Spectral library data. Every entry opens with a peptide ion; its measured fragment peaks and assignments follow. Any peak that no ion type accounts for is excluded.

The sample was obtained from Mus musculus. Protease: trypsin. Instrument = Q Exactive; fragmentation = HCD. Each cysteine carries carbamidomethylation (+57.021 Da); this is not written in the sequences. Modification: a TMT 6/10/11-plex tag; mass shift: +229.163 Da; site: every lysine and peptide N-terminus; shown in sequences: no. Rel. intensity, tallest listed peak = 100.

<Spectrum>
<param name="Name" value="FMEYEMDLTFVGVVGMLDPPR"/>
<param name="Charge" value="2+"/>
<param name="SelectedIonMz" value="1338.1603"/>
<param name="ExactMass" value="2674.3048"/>
<mz>120.081 158.093 175.119 195.113 230.170 254.162 255.145 272.171 349.244 351.214 352.198 369.225 377.239 480.285 508.279 609.326 637.322 772.387 800.385 901.432 929.428 1060.466 1175.495 1288.580 1371.616 1389.636 1390.618 1518.682</mz>
<relInt>1 2 33 2 19 1 8 6 7 7 13 100 13 3 7 4 15 3 8 3 10 3 17 3 3 2 2 2</relInt>
<ion>"imm. F" "y1-NH3" "y1" "internal PP" "whole tag" "y2-H2O" "y2-NH3" "y2" "a1" "y3-H2O" "y3-NH3" "y3" "b1" "a2" "b2" "a3" "b3" "a4" "b4" "a5" "b5" "b6" "b7" "b8" "b9-H2O" "b9" "b9 13C" "b10-H2O"</ion>
</Spectrum>
Probability: 0.99